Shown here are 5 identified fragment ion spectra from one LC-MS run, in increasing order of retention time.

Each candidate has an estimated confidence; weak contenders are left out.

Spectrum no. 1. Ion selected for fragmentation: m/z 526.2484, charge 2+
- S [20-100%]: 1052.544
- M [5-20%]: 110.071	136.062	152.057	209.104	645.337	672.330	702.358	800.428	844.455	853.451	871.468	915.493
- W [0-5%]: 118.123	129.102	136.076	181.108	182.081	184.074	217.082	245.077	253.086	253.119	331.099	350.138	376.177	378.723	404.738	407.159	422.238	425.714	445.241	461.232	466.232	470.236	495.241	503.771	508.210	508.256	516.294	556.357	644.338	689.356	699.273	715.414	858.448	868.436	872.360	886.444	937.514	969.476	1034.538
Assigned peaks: 253.086 [y2 +SM(+15.99)] | 350.138 [y3 +P] | 407.159 [y4 +G] | 699.273 [y6 +YE] | 516.294 [b4] | 645.337 [b5 +E] | 702.358 [b6 +G] | 886.444 [b8 +PS] | 868.436 [b8-H2O] | 858.448 [a8] | 136.076 [immonium Y]
Top candidate: RPVYEGPSM(+15.99)
Confidence in the match: very likely, 90%
Formula: C45H70N12O15S | Precursor error: +1.7 ppm | Bond coverage: 6 of 8

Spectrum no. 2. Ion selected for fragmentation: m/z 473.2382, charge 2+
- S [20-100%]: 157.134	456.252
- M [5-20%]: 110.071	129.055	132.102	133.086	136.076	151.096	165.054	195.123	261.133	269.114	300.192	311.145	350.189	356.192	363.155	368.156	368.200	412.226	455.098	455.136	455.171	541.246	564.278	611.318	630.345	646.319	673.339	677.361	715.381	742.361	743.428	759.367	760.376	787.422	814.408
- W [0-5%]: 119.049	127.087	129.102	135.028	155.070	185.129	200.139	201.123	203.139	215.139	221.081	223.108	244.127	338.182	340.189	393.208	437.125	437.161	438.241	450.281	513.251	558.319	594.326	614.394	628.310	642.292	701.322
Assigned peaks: 269.114 [y2 +SY] | 715.381 [y6] | 368.156 [b3 +TEH] | 564.278 [b5 +PV] | 677.361 [b6 +I] | 110.071 [immonium H] | 136.076 [immonium Y]
Top candidate: TEHPVISY
Confidence in the match: very likely, 90%
Formula: C43H64N10O14 | Precursor error: +1.6 ppm | Bond coverage: 4 of 7

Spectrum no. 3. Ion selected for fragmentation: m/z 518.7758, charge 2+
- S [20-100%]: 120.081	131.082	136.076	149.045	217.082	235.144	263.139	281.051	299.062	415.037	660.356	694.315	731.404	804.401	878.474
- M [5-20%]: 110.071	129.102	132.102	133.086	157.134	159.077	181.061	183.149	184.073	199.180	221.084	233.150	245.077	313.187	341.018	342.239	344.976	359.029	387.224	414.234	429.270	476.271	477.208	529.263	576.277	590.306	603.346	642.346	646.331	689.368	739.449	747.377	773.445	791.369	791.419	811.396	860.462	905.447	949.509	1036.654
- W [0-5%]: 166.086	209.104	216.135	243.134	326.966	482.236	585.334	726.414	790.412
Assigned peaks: 132.102 [y1 +L] | 233.150 [y2 +T] | 603.346 [y5 +RVD] | 731.404 [y6 +Q] | 878.474 [y7 +F] | 949.509 [y8 +A] | 159.077 [b2 +SA] | 590.306 [b5 +FQR] | 689.368 [b6 +V] | 804.401 [b7 +D] | 905.447 [b8 +T] | 585.334 [y5-H2O] | 860.462 [y7-H2O] | 131.082 [a2] | 120.081 [immonium F]
Top candidate: SAFQRVDTL
Confidence in the match: near certain, 99%
Formula: C45H73N13O15 | Precursor error: +2.1 ppm | Bond coverage: 8 of 8

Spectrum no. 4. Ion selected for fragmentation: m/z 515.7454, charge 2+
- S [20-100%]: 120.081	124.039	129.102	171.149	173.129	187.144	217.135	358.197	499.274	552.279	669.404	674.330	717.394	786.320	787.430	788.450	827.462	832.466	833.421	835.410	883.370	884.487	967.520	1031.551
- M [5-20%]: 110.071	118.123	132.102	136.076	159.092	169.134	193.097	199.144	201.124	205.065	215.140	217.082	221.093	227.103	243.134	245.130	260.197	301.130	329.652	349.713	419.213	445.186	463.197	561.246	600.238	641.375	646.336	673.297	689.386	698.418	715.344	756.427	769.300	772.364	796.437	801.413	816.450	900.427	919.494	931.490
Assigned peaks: 132.102 [y1 +L] | 358.197 [y3 +PE] | 552.279 [y5 +HG] | 715.344 [y6 +Y] | 217.082 [b2 +SE] | 673.297 [b6] | 243.134 [y2-H2O] | 110.071 [immonium H] | 136.076 [immonium Y]
Top candidate: SEVYHGPEL
Confidence in the match: very likely, 90%
Formula: C46H67N11O16 | Precursor error: -0.5 ppm | Bond coverage: 5 of 8

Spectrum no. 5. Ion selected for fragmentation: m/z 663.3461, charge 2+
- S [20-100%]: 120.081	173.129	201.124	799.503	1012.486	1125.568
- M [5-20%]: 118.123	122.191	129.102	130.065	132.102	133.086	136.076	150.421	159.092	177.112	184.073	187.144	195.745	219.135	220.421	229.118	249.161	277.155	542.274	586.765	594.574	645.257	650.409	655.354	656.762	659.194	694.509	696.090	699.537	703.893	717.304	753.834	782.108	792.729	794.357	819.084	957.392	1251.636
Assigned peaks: 132.102 [y1 +L] | 219.135 [y2 +S] | 542.274 [y4 +HW] | 655.354 [y5 +L] | 1012.486 [y8 +NQD] | 1125.568 [y9 +L] | 201.124 [b2 +SL] | 173.129 [a2] | 159.092 [immonium W]
Top candidate: SLLNQDLHWSL
Confidence in the match: near certain, 99%
Formula: C60H92N16O18 | Precursor error: +0.1 ppm | Bond coverage: 6 of 10

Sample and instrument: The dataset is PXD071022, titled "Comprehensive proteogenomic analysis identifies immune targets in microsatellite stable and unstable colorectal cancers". Species sampled: Homo sapiens. Sample conditions: material: primary tumor tissue (rectum); clinical group: rectum adenocarcinoma; extract: HLA class I peptides (W6/32 immunoprecipitation). Proteolytic digestion was not part of the sample preparation. The mass spectrometer used for acquisition was Orbitrap Ascend.